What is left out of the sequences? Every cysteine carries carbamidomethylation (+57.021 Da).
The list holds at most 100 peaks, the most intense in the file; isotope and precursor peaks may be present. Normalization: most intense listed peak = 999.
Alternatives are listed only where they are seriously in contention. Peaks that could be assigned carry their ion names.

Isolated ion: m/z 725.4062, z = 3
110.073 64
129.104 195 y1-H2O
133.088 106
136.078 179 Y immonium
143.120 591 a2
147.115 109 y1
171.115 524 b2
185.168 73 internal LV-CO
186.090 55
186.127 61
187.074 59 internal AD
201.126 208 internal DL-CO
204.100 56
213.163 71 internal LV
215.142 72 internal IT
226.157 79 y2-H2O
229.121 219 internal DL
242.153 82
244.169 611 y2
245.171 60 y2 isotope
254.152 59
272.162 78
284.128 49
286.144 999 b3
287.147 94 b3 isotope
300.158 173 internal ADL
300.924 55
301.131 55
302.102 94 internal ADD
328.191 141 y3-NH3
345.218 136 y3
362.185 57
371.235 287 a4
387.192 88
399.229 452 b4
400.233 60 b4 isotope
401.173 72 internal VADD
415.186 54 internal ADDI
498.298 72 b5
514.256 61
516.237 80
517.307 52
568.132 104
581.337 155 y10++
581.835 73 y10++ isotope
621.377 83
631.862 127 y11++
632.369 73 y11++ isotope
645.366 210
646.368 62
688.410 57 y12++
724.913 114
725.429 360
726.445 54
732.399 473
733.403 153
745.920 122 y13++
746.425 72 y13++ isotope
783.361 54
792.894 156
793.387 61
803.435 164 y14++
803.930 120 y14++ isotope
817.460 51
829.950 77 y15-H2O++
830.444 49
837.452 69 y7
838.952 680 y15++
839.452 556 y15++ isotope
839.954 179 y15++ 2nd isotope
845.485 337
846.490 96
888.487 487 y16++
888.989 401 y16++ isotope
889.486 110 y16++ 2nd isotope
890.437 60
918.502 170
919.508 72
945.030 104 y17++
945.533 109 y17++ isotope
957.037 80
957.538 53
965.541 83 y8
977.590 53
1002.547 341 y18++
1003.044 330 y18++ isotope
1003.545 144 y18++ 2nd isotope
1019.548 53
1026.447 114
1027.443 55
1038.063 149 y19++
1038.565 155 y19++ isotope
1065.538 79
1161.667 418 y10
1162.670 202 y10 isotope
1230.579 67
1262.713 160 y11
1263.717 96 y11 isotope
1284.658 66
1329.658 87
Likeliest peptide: VADLVADDITPVKTDLYTPK
Reliability: highly likely
PTMs: none
Error: +20.7 ppm
Share of listed intensity explained: 72%
Cleavages seen: 15 of 19
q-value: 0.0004
Protein match: DNA polymerase III PolC-type (polC, A0AAW9JNV0)
Stretches of unproven order: P11-V12, T14-Y17

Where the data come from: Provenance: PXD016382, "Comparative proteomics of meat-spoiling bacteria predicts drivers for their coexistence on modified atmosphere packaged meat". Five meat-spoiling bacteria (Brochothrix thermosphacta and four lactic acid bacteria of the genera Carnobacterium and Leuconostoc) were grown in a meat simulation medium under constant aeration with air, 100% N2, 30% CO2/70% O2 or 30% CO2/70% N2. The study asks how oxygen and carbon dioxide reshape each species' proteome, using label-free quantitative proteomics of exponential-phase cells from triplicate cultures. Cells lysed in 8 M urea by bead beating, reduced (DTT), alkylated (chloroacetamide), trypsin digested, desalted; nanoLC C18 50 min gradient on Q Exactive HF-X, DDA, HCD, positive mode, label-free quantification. Recorded for this sample: material: bacterial cells; medium: meat simulation medium; time: exponential growth phase. The sample was digested using trypsin. Instrument: Q Exactive HF-X (fragmentation by HCD).